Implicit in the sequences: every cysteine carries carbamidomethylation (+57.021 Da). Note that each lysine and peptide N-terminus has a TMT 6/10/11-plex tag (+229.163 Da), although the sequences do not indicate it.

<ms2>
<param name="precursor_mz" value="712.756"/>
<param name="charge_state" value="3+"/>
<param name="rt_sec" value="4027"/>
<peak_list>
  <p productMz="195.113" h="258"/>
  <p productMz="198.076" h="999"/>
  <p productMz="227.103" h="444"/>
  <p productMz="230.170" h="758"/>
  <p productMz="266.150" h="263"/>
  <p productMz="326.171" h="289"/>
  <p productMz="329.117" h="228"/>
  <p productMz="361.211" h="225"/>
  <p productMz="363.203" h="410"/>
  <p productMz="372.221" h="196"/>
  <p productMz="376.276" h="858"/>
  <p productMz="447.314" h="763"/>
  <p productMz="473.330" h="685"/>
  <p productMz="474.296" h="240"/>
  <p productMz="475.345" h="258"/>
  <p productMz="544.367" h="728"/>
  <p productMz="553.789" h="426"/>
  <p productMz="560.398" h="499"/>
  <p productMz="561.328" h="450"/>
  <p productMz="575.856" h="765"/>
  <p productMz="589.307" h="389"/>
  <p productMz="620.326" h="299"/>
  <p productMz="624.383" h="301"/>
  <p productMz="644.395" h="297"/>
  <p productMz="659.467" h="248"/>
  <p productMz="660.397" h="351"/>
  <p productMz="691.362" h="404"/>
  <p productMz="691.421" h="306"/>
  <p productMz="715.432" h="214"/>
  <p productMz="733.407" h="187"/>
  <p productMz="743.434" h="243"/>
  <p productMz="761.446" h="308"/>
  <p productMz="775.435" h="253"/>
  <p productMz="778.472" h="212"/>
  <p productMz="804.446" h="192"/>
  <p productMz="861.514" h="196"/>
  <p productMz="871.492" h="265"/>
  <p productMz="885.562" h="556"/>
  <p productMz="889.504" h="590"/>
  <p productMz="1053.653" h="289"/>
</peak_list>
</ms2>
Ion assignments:
376.276 → y1
447.314 → y2
560.398 → y3
659.467 → y4
885.562 → y6
1053.653 → y8
575.856 → y9++
624.383 → y10++
361.211 → b1
474.296 → b2
561.328 → b3
660.397 → b4
761.446 → b5
889.504 → b6
743.434 → b5-H2O
871.492 → b6-H2O
861.514 → a6
195.113 → int(PP)
227.103 → int(PE)
266.150 → int(PPA)
326.171 → int(PEV)
363.203 → int(PPPA)
230.170 → whole tag
Match: MLSVTQPPPAPEVIAK - confident
PTMs: only the fixed ones
Theoretical neutral mass: 2135.2430 Da
Bonds covered: 13 of 15
Organism: Oreochromis niloticus
Stretches of unproven order: P9-A10, P11-E12

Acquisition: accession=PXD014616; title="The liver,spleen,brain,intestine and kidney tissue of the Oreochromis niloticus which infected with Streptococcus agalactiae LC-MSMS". Organism(s): Oreochromis niloticus niloticus. Conditions of this sample: fraction: 5. The proteins were cleaved with trypsin. Instrument = Q Exactive; fragmentation = HCD.